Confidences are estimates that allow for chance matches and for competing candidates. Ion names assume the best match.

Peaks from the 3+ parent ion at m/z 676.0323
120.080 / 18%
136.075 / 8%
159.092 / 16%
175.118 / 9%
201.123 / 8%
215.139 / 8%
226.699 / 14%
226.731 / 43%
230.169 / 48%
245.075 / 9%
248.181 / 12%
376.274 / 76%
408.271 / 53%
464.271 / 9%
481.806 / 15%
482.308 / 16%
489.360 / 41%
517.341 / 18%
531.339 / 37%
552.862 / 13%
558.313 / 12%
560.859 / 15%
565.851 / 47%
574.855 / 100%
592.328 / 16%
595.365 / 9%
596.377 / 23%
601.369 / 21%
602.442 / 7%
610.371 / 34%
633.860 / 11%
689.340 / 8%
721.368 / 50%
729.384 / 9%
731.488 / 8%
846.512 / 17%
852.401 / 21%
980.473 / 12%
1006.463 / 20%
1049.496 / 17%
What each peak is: 376.274: y1 +K[TMT6plex], 489.360: y2 +L, 602.442: y3 +L, 731.488: y4 +E, 846.512: y5 +D, 464.271: b2 +[TMT6plex]-YA, 592.328: b3 +Q, 721.368: b4 +E, 852.401: b5 +M, 980.473: b6 +Q, 1049.496: b7-H2O, 136.075: imm Y, 230.169: tag ion
Possible peptides:
#1 [TMT6plex]-YAQEMQSIDELLK[TMT6plex] [high]
Modified residues: a TMT 6/10/11-plex tag on the N-terminus and a TMT 6/10/11-plex tag on K13 | Formula: C84[13C]8H150N18[15N]2O28S | Calculated mass: 2025.0858 Da | Explained intensity: 35% | Cleavages seen: 10 of 12 | Taxon: Arabidopsis thaliana

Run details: Organism(s): Arabidopsis thaliana. Experimental condition: material: whole seedlings. The protease used was trypsin. Acquisition: HCD on Q Exactive.